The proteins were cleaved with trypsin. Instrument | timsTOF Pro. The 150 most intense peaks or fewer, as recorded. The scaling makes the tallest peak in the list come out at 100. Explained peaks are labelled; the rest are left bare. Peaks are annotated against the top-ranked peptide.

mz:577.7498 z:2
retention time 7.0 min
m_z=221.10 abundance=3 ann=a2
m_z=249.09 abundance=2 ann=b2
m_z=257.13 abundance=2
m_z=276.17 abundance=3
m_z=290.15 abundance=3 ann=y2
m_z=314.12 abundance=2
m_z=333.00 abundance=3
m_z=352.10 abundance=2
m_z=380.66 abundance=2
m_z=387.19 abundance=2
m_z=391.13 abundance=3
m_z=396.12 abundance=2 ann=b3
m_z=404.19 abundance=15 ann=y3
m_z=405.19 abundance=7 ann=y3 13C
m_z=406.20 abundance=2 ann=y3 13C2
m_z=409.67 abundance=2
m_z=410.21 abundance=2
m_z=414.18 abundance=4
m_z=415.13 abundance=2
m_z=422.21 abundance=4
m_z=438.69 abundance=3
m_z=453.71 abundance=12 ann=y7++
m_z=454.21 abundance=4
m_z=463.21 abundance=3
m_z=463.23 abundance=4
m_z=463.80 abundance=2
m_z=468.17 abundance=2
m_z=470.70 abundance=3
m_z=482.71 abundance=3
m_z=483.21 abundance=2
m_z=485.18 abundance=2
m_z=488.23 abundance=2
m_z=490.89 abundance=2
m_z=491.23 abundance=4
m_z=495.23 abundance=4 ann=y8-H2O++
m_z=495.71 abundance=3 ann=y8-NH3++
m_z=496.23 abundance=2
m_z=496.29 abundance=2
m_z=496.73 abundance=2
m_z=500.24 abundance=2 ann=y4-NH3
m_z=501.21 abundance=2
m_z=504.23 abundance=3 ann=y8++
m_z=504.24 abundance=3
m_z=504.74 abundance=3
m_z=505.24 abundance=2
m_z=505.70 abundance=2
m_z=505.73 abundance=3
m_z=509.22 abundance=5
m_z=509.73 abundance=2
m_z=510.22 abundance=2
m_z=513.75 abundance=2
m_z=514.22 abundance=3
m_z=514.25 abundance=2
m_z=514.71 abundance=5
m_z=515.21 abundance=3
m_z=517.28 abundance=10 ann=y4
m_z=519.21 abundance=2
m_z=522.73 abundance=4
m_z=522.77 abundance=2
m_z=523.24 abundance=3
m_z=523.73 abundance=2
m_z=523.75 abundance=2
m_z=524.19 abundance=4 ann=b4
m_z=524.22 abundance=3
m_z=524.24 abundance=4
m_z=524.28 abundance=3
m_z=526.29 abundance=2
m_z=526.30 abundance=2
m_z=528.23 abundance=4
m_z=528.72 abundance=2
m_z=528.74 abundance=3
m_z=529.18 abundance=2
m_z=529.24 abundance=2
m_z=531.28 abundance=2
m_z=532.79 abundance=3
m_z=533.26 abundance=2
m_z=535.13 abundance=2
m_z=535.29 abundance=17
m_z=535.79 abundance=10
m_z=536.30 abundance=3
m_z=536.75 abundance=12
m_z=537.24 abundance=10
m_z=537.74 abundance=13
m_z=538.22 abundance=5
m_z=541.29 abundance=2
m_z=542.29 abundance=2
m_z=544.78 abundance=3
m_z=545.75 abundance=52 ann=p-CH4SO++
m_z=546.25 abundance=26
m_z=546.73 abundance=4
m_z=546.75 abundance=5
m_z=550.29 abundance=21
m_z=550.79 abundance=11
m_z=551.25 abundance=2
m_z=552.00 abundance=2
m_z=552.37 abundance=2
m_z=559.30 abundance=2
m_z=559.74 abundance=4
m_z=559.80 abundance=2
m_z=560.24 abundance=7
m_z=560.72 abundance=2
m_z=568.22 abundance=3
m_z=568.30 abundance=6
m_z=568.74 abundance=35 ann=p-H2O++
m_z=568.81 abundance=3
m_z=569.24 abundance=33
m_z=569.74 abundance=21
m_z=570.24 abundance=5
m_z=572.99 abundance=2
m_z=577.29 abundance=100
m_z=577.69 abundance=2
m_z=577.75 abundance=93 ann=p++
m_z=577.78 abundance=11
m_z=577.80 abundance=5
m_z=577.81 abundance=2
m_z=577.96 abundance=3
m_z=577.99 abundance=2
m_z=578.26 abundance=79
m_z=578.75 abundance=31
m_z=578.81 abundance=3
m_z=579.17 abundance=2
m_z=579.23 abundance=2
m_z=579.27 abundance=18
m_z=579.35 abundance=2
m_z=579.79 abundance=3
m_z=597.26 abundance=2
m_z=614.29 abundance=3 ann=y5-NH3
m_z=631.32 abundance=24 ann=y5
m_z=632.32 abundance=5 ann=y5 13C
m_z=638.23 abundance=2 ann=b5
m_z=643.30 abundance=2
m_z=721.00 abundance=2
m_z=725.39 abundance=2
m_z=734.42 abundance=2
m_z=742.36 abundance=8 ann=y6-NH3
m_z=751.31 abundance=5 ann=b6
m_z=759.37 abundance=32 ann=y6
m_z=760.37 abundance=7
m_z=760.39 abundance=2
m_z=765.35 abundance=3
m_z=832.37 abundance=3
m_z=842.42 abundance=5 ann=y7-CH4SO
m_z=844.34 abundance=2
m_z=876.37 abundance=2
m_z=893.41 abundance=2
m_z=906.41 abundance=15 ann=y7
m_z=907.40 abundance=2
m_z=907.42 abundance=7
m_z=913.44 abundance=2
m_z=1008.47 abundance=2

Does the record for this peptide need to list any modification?
Yes (oxidation on M1 and oxidation on M3).

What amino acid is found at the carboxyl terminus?
Arginine, symbol R.

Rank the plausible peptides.
M[Oxidation]TM[Oxidation]QNLNDR
Estimated confidence: confident

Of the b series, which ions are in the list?
b2, b3, b4, b5 and b6.

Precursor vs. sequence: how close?
The m/z should be 577.7501 in theory, so the error is -0.5 ppm.

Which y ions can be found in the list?
y2, y3, y4, y5, y6, y7 and y8.

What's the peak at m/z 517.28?
The ion y4 accounts for m/z 517.28: the last 4 residues (LNDR), charge 1+.